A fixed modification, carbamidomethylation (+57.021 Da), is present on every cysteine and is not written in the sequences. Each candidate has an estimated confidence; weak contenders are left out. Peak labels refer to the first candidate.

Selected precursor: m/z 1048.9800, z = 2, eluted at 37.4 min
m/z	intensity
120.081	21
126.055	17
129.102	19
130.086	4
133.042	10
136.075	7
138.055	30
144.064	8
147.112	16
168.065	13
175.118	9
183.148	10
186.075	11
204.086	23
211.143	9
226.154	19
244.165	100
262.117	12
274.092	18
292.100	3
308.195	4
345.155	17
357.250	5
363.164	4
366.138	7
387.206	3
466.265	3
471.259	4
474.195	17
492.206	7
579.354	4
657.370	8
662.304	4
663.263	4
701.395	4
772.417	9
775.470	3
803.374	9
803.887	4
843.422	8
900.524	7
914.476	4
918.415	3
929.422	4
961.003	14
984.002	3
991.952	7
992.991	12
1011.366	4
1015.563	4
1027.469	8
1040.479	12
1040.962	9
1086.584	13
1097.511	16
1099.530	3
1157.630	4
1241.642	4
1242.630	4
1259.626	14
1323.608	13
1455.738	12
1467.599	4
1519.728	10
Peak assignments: 244.165 (y2), 120.081 (immonium F), 129.102 (y1-H2O), 226.154 (y2-H2O), 345.155 (b3-H2O), 474.195 (b4-H2O), 147.112 (y1), 1086.584 (y10), 1040.479 (precursor-NH3++), 262.117 (b2), 183.148 (int(LP-CO)), 133.042 (immonium C(cam)), 211.143 (int(LP)), 803.374 (y14++), 492.206 (b4), 991.952 (y17++), 900.524 (y8), 357.250 (y3), 1467.599 (b13), 1157.630 (y11), 1011.366 (b8), 663.263 (b11++), 363.164 (b3), 1015.563 (y9), 701.395 (y6), 130.086 (y1-NH3), 918.415 (y16++), 387.206 (int(CLL))
Candidate peptides:
#1 (carb)-AFTECCQAADKAACLLPK [0.99]
Theoretical neutral mass: 2095.9489 Da
Mass error: -1.7 ppm
Source protein: Albumin (ALB, P02768)
Position in protein: 188-205
Organism: Homo sapiens
Precursor neutral mass: 2095.945 Da

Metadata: The analysed material came from Homo sapiens. Sample conditions: material: urine; clinical group: healthy; extract: protein fraction (ultrafiltration retentate, digested); fraction: fraction 3-5; method: LC-MS/MS, Q Exactive. Precursor fragmentation: HCD.